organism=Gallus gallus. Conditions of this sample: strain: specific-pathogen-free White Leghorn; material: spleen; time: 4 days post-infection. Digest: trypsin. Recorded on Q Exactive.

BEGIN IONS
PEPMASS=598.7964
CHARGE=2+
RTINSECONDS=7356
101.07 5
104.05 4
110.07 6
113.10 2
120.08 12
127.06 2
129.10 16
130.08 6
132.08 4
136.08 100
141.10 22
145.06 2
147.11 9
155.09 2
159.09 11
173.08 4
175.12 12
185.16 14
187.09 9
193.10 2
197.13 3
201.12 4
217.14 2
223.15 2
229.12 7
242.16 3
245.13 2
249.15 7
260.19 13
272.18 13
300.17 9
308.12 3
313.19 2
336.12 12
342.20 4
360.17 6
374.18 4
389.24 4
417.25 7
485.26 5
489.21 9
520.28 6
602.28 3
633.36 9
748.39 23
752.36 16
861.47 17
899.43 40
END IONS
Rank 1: DGYIDLMELK (99%)
Modified residues: none; Molecular formula: C53H85N11O18S; Monoisotopic mass: 1195.5795 Da; Share of listed intensity explained: 41%
Assigned peaks:
ion	m/z
y1	147.11
y3	389.24
y4	520.28
y5	633.36
y6	748.39
y7	861.47
b3	336.12
a2	145.06
a3	308.12
int IDL	342.20
int LME	374.18
imm(M)	104.05
imm(Y)	136.08